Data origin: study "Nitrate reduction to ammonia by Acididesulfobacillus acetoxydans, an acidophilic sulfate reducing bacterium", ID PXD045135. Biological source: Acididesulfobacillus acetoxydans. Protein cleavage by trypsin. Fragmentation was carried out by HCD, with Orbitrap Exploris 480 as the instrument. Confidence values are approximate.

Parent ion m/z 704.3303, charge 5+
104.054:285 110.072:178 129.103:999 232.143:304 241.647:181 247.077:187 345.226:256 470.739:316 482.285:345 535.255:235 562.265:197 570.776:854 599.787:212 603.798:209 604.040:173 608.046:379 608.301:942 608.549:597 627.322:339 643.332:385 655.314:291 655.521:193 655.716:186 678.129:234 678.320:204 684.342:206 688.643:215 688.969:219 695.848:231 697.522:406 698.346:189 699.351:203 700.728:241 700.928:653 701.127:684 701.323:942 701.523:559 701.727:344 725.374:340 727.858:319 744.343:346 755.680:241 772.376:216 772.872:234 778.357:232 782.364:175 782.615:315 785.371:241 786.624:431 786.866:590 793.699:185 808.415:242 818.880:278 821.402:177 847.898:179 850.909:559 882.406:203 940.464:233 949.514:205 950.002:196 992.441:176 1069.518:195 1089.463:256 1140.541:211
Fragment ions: 232.143 = y2 | 345.226 = y3 | 482.285 = y4 | 241.647 = y4++ | 725.374 = y6 | 940.464 = y8 | 470.739 = y8++ | 1069.518 = y9 | 535.255 = y9++ | 1140.541 = y10 | 570.776 = y10++ | 627.322 = y11++ | 684.342 = y12++ | 727.858 = y13++ | 785.371 = y14++ | 247.077 = b2 | 1089.463 = b10 | 882.406 = b15++ | 688.643 = b18+++ | 755.680 = b20+++ | 808.415 = y7-H2O | 562.265 = y10-NH3++ | 678.320 = b12-H2O++ | 700.728 = prec-H2O^5 | 700.928 = prec-NH3^5 | 104.054 = imm(M) | 110.072 = imm(H) | 701.127 = prec-NH3^5 isotope | 701.323 = prec-NH3^5 2nd isotope | 701.523 = prec-NH3^5 3rd isotope
First choice: MDKGLDENADQRFDKNADSNLAENTNEHLGR
Estimated confidence: 90%
Alternatives: none in contention
Theoretical neutral mass: 3516.5924 Da
Precursor error: +6.5 ppm
Explained intensity: 48%
Cleavages seen: 14 of 30
Residues the ladder does not order: M1-D2, K3-D10, Q11-K15, N16-A17, N24-T25, N26-E27, G30-R31